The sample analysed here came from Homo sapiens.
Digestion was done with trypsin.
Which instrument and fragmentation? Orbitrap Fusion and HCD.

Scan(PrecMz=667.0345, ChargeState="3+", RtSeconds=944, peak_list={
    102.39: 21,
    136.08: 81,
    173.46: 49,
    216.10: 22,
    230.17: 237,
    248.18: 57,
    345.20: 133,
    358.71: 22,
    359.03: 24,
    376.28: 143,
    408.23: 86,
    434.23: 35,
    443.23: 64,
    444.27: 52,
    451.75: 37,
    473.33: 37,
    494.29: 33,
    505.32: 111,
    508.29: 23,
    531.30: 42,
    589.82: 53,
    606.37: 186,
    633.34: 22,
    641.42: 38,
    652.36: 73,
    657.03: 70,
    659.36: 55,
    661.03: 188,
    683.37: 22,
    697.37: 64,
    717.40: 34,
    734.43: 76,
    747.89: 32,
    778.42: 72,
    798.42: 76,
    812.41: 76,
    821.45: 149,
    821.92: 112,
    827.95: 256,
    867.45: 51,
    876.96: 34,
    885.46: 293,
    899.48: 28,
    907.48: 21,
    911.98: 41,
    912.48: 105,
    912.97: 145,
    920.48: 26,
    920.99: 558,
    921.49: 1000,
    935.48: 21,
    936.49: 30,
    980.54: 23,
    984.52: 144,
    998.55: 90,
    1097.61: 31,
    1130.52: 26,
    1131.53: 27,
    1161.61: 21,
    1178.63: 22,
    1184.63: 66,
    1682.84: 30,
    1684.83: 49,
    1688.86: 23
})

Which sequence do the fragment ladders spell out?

At charge 3+, a precursor m/z of 667.0345 gives a neutral mass of 1998.082 Da.

Here is the y series, read from the C-terminus and starting from water plus a proton (19.018):
y1 376.28: +357.26 = K(+229.16)
y2 505.32: +129.04 = E
y3 606.37: +101.05 = T
y4 734.43: +128.06 = Q
y5 821.45: +87.02 = S
y6 984.52: +163.07 = Y
y7 1097.61: +113.09 = L/I
y8 1184.63: +87.02 = S
From the last y ion up to MH+: 814.46 = residues left unassigned

b ions, from the N-terminus, starting at a proton (1.007):
b1 345.20: +344.19 = D with the terminal +229.16
b2 444.27: +99.07 = V
b3 531.30: +87.03 = S
b4 659.36: +128.06 = Q
b? 1178.63: +519.27 = residues left unassigned

Joining the ladders at b 659.36 and y 1184.63: 156.11 = R

This spectrum was matched to [TMT6plex]-DVSQRSIYSQTEK[TMT6plex], which has a computed mass of 1998.079 Da. Telling L from I takes more than these masses.

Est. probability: 99%
Peak annotations:
m/z 376.28: y1
m/z 505.32: y2
m/z 606.37: y3
m/z 734.43: y4
m/z 821.45: y5
m/z 984.52: y6
m/z 1097.61: y7
m/z 1184.63: y8
m/z 778.42: y11²⁺
m/z 827.95: y12²⁺
m/z 345.20: b1
m/z 444.27: b2
m/z 531.30: b3
m/z 659.36: b4
m/z 408.23: b5²⁺
m/z 451.75: b6²⁺
m/z 508.29: b7²⁺
m/z 1178.63: b8
m/z 589.82: b8²⁺
m/z 633.34: b9²⁺
m/z 697.37: b10²⁺
m/z 747.89: b11²⁺
m/z 812.41: b12²⁺
m/z 717.40: y4-NH3
m/z 358.71: y4-H2O²⁺
m/z 798.42: b5-NH3
m/z 885.46: b6-NH3
m/z 443.23: b6-NH3²⁺
m/z 998.55: b7-NH3
m/z 1161.61: b8-NH3
m/z 661.03: precursor-H2O³⁺
m/z 216.10: internal SQ
m/z 136.08: immonium Y
m/z 230.17: whole tag